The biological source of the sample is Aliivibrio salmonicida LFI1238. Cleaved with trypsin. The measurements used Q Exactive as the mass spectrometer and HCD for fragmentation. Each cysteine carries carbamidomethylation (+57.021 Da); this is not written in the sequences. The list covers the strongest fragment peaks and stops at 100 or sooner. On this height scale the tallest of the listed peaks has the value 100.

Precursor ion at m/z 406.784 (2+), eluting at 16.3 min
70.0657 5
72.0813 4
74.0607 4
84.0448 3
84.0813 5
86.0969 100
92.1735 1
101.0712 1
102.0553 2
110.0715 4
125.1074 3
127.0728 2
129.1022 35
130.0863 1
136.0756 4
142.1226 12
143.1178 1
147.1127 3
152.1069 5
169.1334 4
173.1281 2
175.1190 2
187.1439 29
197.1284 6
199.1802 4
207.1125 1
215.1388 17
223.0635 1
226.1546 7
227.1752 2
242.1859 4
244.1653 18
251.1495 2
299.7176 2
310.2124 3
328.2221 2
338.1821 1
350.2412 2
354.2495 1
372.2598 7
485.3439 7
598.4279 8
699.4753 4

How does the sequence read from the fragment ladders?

The precursor's neutral mass is 811.553 Da, given m/z 406.784 and charge 2+.

Beginning at water plus a proton (19.018), read the y ions from the C-terminus:
y1 147.1127: +128.0949 = K
y2 244.1653: +97.0526 = P
y3 372.2598: +128.0945 = K
y4 485.3439: +113.0841 = L/I
y5 598.4279: +113.0840 = L/I
y6 699.4753: +101.0474 = T
Remainder from the last y ion to MH+: 113.09 = L/I

b series | from N-terminus | start H+ (1.007):
b2 215.1388: +214.1315 = a gap that could be L/I + T
b3 328.2221: +113.0833 = L/I

For the matched peptide, LTLIKPK, the calculated mass is 811.553 Da. These steps cannot tell L from I.

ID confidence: 99%
Interpreted peaks: 70.0657 imm(P) | 74.0607 imm(T) | 84.0813 imm(K-NH3) | 86.0969 imm(L/I) | 129.1022 y1-H2O | 130.0863 y1-NH3 | 147.1127 y1 | 187.1439 a2 | 197.1284 b2-H2O | 199.1802 int(LI-CO) | 215.1388 b2 | 226.1546 y2-H2O | 227.1752 int(LI) | 242.1859 int(IK) | 244.1653 y2 | 299.7176 y5 2+ | 310.2124 b3-H2O | 328.2221 b3 | 350.2412 y6 2+ | 354.2495 y3-H2O | 372.2598 y3 | 485.3439 y4 | 598.4279 y5 | 699.4753 y6